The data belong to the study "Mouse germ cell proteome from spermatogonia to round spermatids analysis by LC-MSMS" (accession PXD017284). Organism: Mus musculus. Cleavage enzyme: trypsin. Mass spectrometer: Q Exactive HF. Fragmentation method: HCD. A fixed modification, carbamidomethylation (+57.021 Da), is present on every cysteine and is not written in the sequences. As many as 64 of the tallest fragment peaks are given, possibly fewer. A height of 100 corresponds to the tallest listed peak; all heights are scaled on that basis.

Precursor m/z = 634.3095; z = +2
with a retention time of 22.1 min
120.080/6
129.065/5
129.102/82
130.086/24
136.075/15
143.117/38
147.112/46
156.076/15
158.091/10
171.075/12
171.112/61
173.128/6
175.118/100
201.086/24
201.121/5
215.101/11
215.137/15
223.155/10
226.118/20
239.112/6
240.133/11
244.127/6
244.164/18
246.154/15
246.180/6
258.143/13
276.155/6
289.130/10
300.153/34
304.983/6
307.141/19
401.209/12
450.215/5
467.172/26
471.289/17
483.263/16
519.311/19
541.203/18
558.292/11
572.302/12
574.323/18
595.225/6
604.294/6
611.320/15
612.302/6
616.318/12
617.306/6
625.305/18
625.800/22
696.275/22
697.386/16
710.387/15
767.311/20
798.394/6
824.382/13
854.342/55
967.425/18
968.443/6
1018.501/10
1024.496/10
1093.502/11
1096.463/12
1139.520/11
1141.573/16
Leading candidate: KDSLSMGVSSEK, very strong, 99%
Modified residues: none | Chemical formula: C51H90N14O21S | Precursor mass error: -6.4 ppm | Share of listed intensity explained: 24% | Cleavages seen: 6 of 11 | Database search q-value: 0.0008 | Protein: Autophagy-related protein 2 homolog B (Atg2b, Q80XK6) | Position in protein: 377-388 | Precursor neutral mass: 1266.604 Da | Residues the ladder does not order: S3-L4, S5-V8
Fragment assignments:
y1-H2O 129.102
y1 147.112
y1-NH3 130.086
parent-NH3^2 625.800
b2-H2O 226.118
parent-H2O^2 625.305
y2-H2O 258.143
y8 824.382
y11 1139.520
y10 1024.496
y2 276.155
b2 244.127
y4 450.215
Looks chimeric with: VAELSATQCCK, charge 2, m/z 633.79; its peaks: b2 171.112, b3 300.153, y2 307.141, y3 467.172, y5 696.275, y6 767.311, y7 854.342, y8 967.425